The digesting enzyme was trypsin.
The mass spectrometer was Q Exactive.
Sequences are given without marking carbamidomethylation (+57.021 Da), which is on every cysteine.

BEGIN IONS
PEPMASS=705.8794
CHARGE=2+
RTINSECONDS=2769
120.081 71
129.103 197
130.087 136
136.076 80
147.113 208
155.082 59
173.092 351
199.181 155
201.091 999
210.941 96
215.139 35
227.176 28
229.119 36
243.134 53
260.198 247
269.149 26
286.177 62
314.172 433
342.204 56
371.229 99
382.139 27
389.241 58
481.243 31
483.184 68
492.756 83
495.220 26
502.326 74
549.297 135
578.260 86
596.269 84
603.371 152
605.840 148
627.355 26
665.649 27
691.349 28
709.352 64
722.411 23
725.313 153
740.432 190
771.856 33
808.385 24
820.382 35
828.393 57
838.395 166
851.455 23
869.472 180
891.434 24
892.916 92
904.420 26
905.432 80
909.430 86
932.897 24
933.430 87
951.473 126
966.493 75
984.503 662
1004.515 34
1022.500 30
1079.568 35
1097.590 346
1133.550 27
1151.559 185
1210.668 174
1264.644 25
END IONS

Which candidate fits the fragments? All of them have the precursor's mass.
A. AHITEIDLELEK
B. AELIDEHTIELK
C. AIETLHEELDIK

The answer is B.

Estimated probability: 99%
Matched peaks:
y1	147.113
y2	260.198
y3	389.241
y4	502.326
y5	603.371
y6	740.432
y7	869.472
y8	984.503
y8++	492.756
y9	1097.590
y9++	549.297
y10	1210.668
y10++	605.840
b2	201.091
b3	314.172
b7	808.385
b8	909.430
b10	1151.559
b11	1264.644
y1-H2O	129.103
y1-NH3	130.087
y3-H2O	371.229
y7-H2O	851.455
y8-H2O	966.493
y9-H2O	1079.568
b9-H2O	1004.515
b10-H2O	1133.550
a2	173.092
a3	286.177
int LI-CO	199.181
int TI	215.139
int LI	227.176
int ID	229.119
int EL	243.134
int LID	342.204
int DEH	382.139
int EHTI	481.243
int DEHT	483.184
int IDEH	495.220